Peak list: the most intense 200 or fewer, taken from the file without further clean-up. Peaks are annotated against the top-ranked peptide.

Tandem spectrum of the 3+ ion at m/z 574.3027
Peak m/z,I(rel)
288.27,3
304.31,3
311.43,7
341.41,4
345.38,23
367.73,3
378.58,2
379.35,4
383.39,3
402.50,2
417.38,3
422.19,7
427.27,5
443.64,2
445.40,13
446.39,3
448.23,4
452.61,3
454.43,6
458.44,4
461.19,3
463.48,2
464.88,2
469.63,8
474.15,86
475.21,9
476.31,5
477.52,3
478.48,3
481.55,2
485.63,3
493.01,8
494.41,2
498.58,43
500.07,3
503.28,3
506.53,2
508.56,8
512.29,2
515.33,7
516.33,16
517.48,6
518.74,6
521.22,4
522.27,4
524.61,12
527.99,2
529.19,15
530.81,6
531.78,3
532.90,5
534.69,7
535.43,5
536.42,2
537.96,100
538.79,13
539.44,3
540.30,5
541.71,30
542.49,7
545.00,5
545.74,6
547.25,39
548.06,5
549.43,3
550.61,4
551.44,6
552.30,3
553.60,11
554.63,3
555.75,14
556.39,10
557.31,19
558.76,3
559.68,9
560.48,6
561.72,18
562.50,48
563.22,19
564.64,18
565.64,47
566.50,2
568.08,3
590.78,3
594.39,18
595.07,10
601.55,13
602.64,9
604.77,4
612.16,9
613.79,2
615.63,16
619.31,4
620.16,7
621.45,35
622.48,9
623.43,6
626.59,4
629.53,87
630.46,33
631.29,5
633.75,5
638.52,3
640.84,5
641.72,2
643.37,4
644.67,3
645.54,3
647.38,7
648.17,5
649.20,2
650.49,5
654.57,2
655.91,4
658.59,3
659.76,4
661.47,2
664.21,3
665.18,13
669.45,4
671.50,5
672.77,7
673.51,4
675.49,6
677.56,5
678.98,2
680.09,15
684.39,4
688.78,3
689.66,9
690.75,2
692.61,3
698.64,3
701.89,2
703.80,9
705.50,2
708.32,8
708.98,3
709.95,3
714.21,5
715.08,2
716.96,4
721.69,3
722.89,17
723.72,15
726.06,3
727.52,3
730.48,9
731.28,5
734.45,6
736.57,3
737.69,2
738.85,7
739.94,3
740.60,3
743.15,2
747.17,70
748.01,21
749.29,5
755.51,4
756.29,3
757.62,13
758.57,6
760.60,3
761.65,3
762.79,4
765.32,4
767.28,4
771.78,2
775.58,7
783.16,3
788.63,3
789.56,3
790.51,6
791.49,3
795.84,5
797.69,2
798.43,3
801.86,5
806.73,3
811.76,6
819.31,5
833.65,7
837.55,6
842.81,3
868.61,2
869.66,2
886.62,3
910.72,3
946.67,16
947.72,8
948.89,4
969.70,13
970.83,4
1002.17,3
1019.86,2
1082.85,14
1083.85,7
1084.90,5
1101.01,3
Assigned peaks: 345.38 (y3); 469.63 (y12^3+); 474.15 (y8^2+ or y4); 498.58 (y13^3+); 516.33 (b5-H2O); 517.48 (b5-H2O M+1); 537.96 (y9^2+); 594.39 (y10^2+); 615.63 (b11-H2O^2+); 621.45 (y5); 622.48 (y5 M+1); 629.53 (b6-H2O or y11^2+); 647.38 (b6); 680.09 (b12-H2O^2+); 703.80 (y12^2+); 747.17 (y13^2+); 946.67 (y8); 947.72 (y8 M+1)
Top hit: EVSM[Oxidation]ALKPDLFEGLR
Posterior probability: 99%
Modified residues: oxidation on M4
Monoisotopic mass: 1719.8866 Da
Precursor error: -0.2 ppm
Matched intensity: 33%
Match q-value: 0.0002
Protein: Mitochondrial import receptor subunit TOM40-1 (SELMODRAFT_180110, D8QNZ8)
Organism: Selaginella moellendorffii
Precursor neutral mass: 1719.886 Da

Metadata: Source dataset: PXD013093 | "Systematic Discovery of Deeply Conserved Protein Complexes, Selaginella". Material from Selaginella moellendorffii was analysed. Enzyme: trypsin. MS used: Orbitrap Fusion Lumos. Fragments were measured at unit resolution, so match them within 0.5 m/z.